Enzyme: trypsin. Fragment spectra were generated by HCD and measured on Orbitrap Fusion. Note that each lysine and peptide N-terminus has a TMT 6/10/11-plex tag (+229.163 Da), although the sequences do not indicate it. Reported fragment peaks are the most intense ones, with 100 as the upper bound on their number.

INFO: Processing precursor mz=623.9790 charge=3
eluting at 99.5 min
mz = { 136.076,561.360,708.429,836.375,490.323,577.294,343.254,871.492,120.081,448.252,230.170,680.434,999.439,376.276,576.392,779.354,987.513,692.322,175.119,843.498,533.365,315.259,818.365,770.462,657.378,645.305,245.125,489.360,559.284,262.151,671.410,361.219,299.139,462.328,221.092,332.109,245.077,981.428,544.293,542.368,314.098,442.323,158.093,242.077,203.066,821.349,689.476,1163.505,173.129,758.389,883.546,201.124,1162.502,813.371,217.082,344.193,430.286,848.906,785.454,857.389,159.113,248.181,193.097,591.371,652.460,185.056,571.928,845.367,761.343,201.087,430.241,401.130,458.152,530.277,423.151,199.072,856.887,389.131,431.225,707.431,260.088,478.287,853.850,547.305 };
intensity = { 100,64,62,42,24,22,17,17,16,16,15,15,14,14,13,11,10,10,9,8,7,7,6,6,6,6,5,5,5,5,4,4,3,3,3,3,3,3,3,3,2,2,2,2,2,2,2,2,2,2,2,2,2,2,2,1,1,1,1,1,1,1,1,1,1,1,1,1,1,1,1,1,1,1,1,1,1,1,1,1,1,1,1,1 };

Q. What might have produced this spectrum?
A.
#1 LFAFYYGSDESVSR: 0.99

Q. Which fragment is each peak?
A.
immonium Y 136.076
b3 561.360
b4 708.429
y8 836.375
b2 490.323
y5 577.294
b1 343.254
b5 871.492
immonium F 120.081
y4 448.252
intact tag 230.170
a4 680.434
y9 999.439
y7 779.354
y6 692.322
y1 175.119
a5 843.498
a3 533.365
a1 315.259
y8-H2O 818.365
y2-NH3 245.125
y5-H2O 559.284
y2 262.151
y3 361.219
a2 462.328
internal YG 221.092
internal SDE 332.109
internal DE 245.077
y9-H2O 981.428
internal SDE-H2O 314.098
y1-NH3 158.093
internal GSD-H2O 242.077
internal SD 203.066
y10 iso1 1163.505
y10 1162.502
internal ES 217.082
y3-NH3 344.193
internal YG-CO 193.097
internal SD-H2O 185.056
y7-H2O 761.343
y4-H2O 430.241
internal YGSD 423.151
internal ES-H2O 199.072
internal GSDE 389.131
y4-NH3 431.225
internal GSD 260.088

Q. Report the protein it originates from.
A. Protein unzipped (uzip, P10379), residues 335 to 348.

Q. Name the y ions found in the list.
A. y1, y2, y3, y4, y5, y6, y7, y8, y9 and y10.

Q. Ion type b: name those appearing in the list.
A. b1, b2, b3, b4 and b5.